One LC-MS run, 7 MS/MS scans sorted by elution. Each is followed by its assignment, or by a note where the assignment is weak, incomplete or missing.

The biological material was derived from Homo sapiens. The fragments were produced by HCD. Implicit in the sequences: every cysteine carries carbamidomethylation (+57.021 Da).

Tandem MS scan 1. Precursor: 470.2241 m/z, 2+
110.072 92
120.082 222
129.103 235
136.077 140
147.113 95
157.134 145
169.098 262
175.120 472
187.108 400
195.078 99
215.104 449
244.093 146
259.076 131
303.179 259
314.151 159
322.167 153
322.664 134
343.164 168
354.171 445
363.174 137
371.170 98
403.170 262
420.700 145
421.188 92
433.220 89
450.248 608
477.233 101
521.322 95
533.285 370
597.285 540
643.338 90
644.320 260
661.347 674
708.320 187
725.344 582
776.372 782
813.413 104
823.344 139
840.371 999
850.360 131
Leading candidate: VDQM(+15.99)FQR
Probability: 99%
Residues whose order the peaks leave open: none
Ions assigned: 175.120: y1+ | 303.179: y2+ | 450.248: y3+ | 597.285: y4+ | 725.344: y5+ | 363.174: y5++ | 840.371: y6+ | 215.104: b2+ | 343.164: b3+ | 433.220: y3-NH3+ | 533.285: y4-CH4SO+ | 661.347: y5-CH4SO+ | 708.320: y5-NH3+ | 776.372: y6-CH4SO+ | 823.344: y6-NH3+ | 187.108: a2+ | 244.093: int(DQ) | 120.082: Imm-F

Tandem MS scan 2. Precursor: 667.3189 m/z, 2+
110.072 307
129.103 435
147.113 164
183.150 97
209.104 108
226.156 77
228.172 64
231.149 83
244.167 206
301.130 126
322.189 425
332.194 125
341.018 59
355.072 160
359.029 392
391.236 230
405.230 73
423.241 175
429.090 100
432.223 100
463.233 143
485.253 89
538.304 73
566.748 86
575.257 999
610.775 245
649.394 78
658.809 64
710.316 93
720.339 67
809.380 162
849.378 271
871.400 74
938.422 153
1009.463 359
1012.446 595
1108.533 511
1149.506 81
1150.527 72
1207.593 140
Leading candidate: IAHYEQQ(+0.98)MGQK
Probability: 55%
Close rivals: IAHYEQ(+0.98)QMGQK, probability 40%
Ions assigned, assuming the first: 147.113: y1+ | 332.194: y3+ | 463.233: y4+ | 720.339: y6+ | 849.378: y7+ | 1012.446: y8+ | 1149.506: y9+ | 575.257: y9++ | 610.775: y10++ | 322.189: b3+ | 485.253: b4+ | 871.400: b7+ | 129.103: y1-H2O+ | 566.748: y9-NH3++ | 658.809: precursor-NH3++ | 209.104: int(AH) | 301.130: int(HY) | 110.072: Imm-H

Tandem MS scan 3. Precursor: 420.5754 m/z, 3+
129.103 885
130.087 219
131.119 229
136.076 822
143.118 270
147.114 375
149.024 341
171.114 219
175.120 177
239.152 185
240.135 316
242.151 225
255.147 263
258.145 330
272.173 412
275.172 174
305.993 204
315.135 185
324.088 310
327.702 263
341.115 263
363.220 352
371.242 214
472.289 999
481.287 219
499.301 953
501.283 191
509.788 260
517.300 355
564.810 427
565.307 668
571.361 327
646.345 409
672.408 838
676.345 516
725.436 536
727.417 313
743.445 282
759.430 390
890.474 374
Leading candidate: (+42.01)-AKKMLEEIQK
Probability: 99%
Residues whose order the peaks leave open: A1-K2, E7-I8
Ions assigned: 147.114: y1+ | 275.172: y2+ | 517.300: y4+ | 646.345: y5+ | 759.430: y6+ | 890.474: y7+ | 509.788: y8++ | 242.151: b2+ | 501.283: b4+ | 129.103: y1-H2O+ | 130.087: y1-NH3+ | 258.145: y2-NH3+

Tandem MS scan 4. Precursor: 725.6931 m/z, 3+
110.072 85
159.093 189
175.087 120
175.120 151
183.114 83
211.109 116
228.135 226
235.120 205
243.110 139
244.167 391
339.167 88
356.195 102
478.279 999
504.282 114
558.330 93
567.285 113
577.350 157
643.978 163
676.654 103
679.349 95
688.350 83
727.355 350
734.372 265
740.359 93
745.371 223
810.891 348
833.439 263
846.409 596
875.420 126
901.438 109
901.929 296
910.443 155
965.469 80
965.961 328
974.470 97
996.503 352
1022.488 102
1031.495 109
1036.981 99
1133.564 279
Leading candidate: INQQAMDQLHYVTELTDR
Probability: 99%
Residues whose order the peaks leave open: D7-L9, T13-E14, L15-D17
Ions assigned: 175.120: y1+ | 504.282: y4+ | 734.372: y6+ | 833.439: y7+ | 996.503: y8+ | 1133.564: y9+ | 567.285: y9++ | 745.371: y12++ | 810.891: y13++ | 846.409: y14++ | 910.443: y15++ | 974.470: y16++ | 1031.495: y17++ | 228.135: b2+ | 356.195: b3+ | 679.349: y11-NH3++ | 901.438: y15-H2O++ | 901.929: y15-NH3++ | 965.469: y16-H2O++ | 965.961: y16-NH3++ | 1022.488: y17-H2O++ | 211.109: b2-NH3+ | 339.167: b3-NH3+ | 243.110: int(NQ) | 110.072: Imm-H

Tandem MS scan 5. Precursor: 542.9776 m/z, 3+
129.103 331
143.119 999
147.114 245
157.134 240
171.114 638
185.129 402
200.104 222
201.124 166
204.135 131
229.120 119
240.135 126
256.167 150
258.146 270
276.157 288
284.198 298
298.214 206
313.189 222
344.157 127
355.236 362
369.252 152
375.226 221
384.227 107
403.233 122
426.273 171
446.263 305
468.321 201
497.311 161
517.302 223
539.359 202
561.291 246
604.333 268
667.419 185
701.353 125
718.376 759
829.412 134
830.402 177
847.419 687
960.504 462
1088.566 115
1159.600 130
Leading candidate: AVLALAQIENSAAVQ(+0.98)K
Probability: 99%
Residues whose order the peaks leave open: A1-V2
Ions assigned: 147.114: y1+ | 276.157: y2+ | 375.226: y3+ | 446.263: y4+ | 517.302: y5+ | 604.333: y6+ | 718.376: y7+ | 847.419: y8+ | 960.504: y9+ | 1088.566: y10+ | 1159.600: y11+ | 171.114: b2+ | 284.198: b3+ | 355.236: b4+ | 468.321: b5+ | 539.359: b6+ | 667.419: b7+ | 129.103: y1-H2O+ | 258.146: y2-H2O+ | 701.353: y7-NH3+ | 829.412: y8-H2O+ | 143.119: a2+ | 157.134: int(LA-CO) | 185.129: int(LA) | 200.104: int(AQ) | 201.124: int(VQ(+0.98)-CO) | 229.120: int(VQ(+0.98)) | 256.167: int(ALA) | 298.214: int(LAL) | 313.189: int(LAQ) | 344.157: int(NSAA) | 369.252: int(LALA) | 384.227: int(ALAQ) | 426.273: int(LAQI)

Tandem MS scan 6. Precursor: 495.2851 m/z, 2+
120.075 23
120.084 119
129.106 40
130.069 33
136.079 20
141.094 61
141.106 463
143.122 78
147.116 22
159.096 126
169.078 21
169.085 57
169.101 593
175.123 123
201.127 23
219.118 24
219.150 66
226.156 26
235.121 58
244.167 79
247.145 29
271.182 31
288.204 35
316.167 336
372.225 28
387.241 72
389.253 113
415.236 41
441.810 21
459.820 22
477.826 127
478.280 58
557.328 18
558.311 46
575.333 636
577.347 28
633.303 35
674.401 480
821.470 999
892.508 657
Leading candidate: PAFVWTLR
Probability: 99%
Residues whose order the peaks leave open: L7-R8
Ions assigned: 288.204: y2+ | 389.253: y3+ | 575.333: y4+ | 674.401: y5+ | 821.470: y6+ | 892.508: y7+ | 316.167: b3+ | 415.236: b4+ | 372.225: y3-NH3+ | 558.311: y4-NH3+ | 387.241: a4+ | 219.150: int(FV-CO) | 247.145: int(FV)

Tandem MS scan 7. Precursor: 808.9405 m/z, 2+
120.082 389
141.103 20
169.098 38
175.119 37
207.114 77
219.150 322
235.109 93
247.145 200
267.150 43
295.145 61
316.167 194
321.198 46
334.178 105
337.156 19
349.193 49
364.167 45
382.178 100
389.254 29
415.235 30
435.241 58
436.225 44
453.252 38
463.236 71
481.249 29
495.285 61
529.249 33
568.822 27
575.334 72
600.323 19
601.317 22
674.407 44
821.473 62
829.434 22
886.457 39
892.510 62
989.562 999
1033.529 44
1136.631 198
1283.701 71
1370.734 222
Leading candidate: FVSFFPAFVWTLR
Probability: 99%
Residues whose order the peaks leave open: F1-V2, T11-L12
Ions assigned: 175.119: y1+ | 389.254: y3+ | 575.334: y4+ | 674.407: y5+ | 821.473: y6+ | 892.510: y7+ | 989.562: y8+ | 495.285: y8++ | 1136.631: y9+ | 568.822: y9++ | 1283.701: y10+ | 1370.734: y11+ | 247.145: b2+ | 334.178: b3+ | 481.249: b4+ | 316.167: b3-H2O+ | 463.236: b4-H2O+ | 219.150: a2+ | 453.252: a4+ | 141.103: int(PA-CO) | 169.098: int(PA) | 207.114: int(SF-CO) | 235.109: int(SF) | 267.150: int(FF-CO) | 295.145: int(FF) | 364.167: int(SFF-H2O) | 382.178: int(SFF) | 415.235: int(PAFV) | 601.317: int(PAFVW) | 120.082: Imm-F